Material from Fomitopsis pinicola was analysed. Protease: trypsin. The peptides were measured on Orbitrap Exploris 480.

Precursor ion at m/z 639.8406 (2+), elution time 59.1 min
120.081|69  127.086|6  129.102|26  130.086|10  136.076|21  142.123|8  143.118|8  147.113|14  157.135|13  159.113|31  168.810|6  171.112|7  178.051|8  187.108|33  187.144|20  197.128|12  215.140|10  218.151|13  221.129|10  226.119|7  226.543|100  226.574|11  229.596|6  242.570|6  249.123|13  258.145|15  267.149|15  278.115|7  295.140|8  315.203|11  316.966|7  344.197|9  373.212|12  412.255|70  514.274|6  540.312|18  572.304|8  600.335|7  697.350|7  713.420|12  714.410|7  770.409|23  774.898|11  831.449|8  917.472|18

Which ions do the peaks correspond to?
{"147.113": "y(1)", "218.151": "y(2)", "315.203": "y(3)", "412.255": "y(4)", "540.312": "y(6)", "770.409": "y(8)", "917.472": "y(9)", "215.140": "b(2)", "129.102": "y(1)-H2O", "130.086": "y(1)-NH3", "197.128": "b(2)-H2O", "344.197": "b(3)-H2O", "187.144": "a(2)", "226.119": "internal GAP", "120.081": "imm F"}

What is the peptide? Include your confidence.
LTFFETGAPPAK
Reliability: confident